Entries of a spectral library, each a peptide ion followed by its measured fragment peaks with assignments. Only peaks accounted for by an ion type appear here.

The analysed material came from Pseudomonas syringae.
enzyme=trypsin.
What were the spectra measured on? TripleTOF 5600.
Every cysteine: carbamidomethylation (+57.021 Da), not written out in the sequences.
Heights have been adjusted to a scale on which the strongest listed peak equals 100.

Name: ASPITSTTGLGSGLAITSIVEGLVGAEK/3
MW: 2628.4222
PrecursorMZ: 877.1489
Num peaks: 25
347.193 9 y3
369.219 5 b4
404.215 28 y4
470.252 5 b5
503.284 16 y5
557.293 5 b6
616.365 5 y6
658.335 6 b7
673.383 54 y7
802.424 39 y8
901.492 100 y9
929.500 14 b10
986.532 7 b11
1014.593 19 y10
1101.605 29 y11
1130.571 5 b13
1202.661 34 y12
1243.668 5 b14
1296.692 6 b15-18
1314.694 11 b15
1315.725 20 y13
1386.773 6 y14
1427.772 6 b16
1597.821 7 b18-18
1710.919 7 b19-18
Certainty: firm

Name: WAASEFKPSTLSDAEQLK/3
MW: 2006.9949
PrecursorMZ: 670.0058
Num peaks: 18
129.102 20 y1-18
159.089 34 a1
230.127 50 a2
258.122 45 b2
435.186 12 int ASEF
588.344 23 y5
658.848 11 y12^2
664.329 36 precursor-17^3
703.356 14 y6
790.403 22 y7
875.944 72 y16^2
903.484 18 y8
911.466 25 y17^2
1004.513 20 y9
1091.546 15 y10
1188.615 100 y11
1463.769 22 y13
1679.846 54 y15
Certainty: firm

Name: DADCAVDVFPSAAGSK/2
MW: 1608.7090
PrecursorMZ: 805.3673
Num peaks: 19
232.077 14 int CA
291.164 11 y3
302.103 15 b3
347.103 16 int ADC
433.241 9 y5
446.172 12 int DCAV
462.125 12 b4
520.269 11 y6
533.168 46 b5
614.231 11 b6-18
617.327 100 y7
632.229 31 b6
764.396 87 y8
846.327 21 b8
863.473 18 y9
978.474 68 y10
993.407 10 b9
1077.548 55 y11
1148.595 20 y12
Certainty: firm

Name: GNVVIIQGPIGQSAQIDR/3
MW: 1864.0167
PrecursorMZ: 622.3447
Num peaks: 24
271.139 93 b3
290.148 20 y2
355.234 18 int IIQ
370.205 58 b4
396.224 16 int IQGP
403.231 22 y3
483.289 51 b5
494.258 15 y9^2
531.278 46 y4
579.347 24 b6-17
602.327 44 y5
689.353 100 y6
817.413 32 y7
857.405 15 y8-17
874.433 97 y8
987.506 29 y9
1084.586 42 y10
1124.555 14 y11-17
1141.599 31 y11
1251.653 34 y12-18
1269.661 49 y12
1382.736 49 y13
1495.815 27 y14
1594.878 24 y15
Certainty: firm